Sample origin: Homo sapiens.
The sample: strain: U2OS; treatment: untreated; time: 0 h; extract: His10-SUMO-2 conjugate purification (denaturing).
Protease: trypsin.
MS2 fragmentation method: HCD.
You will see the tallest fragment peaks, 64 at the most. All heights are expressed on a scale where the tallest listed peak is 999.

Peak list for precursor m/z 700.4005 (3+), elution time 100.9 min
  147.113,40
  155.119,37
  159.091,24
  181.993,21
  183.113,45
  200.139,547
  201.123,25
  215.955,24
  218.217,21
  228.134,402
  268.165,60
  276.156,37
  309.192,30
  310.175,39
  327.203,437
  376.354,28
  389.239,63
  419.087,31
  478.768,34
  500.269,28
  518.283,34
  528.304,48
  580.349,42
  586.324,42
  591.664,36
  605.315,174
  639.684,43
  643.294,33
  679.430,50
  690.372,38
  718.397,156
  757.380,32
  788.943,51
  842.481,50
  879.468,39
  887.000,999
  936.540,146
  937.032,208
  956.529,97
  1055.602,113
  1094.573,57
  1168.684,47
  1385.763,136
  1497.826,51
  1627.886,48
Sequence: NLVPVQRVVYNVLSELEK
Confidence: 0.99
Modified residues: none
Formula: C95H159N25O28
Precursor mass error: +0.5 ppm
Share of listed intensity explained: 72%
Bonds covered: 11 of 17
Neutral mass: 2098.180 Da
Peak assignments: y(15)++ (887.000) | a(2) (200.139) | b(3) (327.203) | b(2) (228.134) | y(5) (605.315) | y(6) (718.397) | y(16)++ (936.540) | y(3) (389.239) | y(9) (1094.573) | y(13)++ (788.943) | int. PVQRVV (679.430) | b(10) (1168.684) | int. LS-H2O (183.113) | y(1) (147.113) | b(3)-NH3 (310.175) | y(2) (276.156) | y(4) (518.283) | b(3)-H2O (309.192) | y(4)-H2O (500.269) | int. LS (201.123)